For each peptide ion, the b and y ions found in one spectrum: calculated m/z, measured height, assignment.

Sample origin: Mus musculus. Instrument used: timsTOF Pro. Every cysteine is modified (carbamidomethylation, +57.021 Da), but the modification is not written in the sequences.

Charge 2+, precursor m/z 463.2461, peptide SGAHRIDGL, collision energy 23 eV
1) 353.157	567 "b(4)"
2) 417.234	339 "y(4)"
3) 509.258	417 "b(5)"
4) 573.336	1000 "y(5)"
5) 622.342	220 "b(6)"
6) 710.394	795 "y(6)"
7) 737.369	779 "b(7)"
8) 781.432	583 "y(7)"
9) 794.390	646 "b(8)"
10) 838.453	299 "y(8)"

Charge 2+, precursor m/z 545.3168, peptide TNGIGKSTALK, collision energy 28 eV
1) 331.234	105 "y(3)"
2) 386.203	1000 "b(4)"
3) 432.282	582 "y(4)"
4) 519.314	768 "y(5)"
5) 704.430	674 "y(7)"
6) 830.437	604 "b(9)"
7) 874.536	407 "y(9)"
8) 943.521	291 "b(10)"

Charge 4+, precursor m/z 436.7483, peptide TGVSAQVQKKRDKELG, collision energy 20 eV
1) 487.293	299 "y(8)^2"
2) 514.298	866 "b(10)^2"
3) 551.322	732 "y(9)^2"
4) 600.857	732 "y(10)^2"
5) 649.862	474 "b(12)^2"
6) 664.886	701 "y(11)^2"
7) 700.404	855 "y(12)^2"
8) 743.920	1000 "y(13)^2"
9) 845.484	206 "y(7)"

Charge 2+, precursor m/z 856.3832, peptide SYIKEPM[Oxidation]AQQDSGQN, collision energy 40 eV
1) 318.141	1000 "y(3)"
2) 405.173	648 "y(4)"
3) 492.282	750 "b(4)"
4) 520.200	194 "y(5)"
5) 621.324	426 "b(5)"
6) 648.258	333 "y(6)"
7) 776.317	185 "y(7)"
8) 847.354	546 "y(8)"
9) 865.412	546 "b(7)"
10) 936.450	185 "b(8)"
11) 994.389	250 "y(9)"
12) 1064.508	556 "b(9)"
13) 1091.442	472 "y(10)"

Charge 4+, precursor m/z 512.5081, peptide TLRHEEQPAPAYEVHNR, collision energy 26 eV
1) 426.221	616 "y(3)"
2) 447.725	221 "b(7)^2"
3) 493.246	523 "y(8)^2"
4) 496.251	872 "b(8)^2"
5) 525.289	558 "y(4)"
6) 577.291	709 "y(10)^2"
7) 580.296	105 "b(10)^2"
8) 654.332	744 "y(5)"
9) 766.384	453 "b(6)"
10) 817.395	1000 "y(6)"
11) 888.432	988 "y(7)"
12) 894.443	430 "b(7)"
13) 1062.533	802 "b(9)"

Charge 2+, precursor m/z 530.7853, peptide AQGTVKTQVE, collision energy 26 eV
1) 358.172	880 "b(4)"
2) 375.187	787 "y(3)"
3) 476.235	267 "y(4)"
4) 604.330	573 "y(5)"
5) 686.383	787 "b(7)"
6) 703.398	667 "y(6)"
7) 804.446	586 "y(7)"
8) 814.442	1000 "b(8)"
9) 861.468	827 "y(8)"
10) 913.510	653 "b(9)"

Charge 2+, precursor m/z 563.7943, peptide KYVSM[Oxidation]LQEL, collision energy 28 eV
1) 389.203	292 "y(3)"
2) 391.234	320 "b(3)"
3) 478.266	62 "b(4)"
4) 502.287	303 "y(4)"
5) 625.301	713 "b(5)"
6) 649.323	163 "y(5)"
7) 736.355	438 "y(6)"
8) 738.385	837 "b(6)"
9) 866.444	1000 "b(7)"
10) 995.487	708 "b(8)"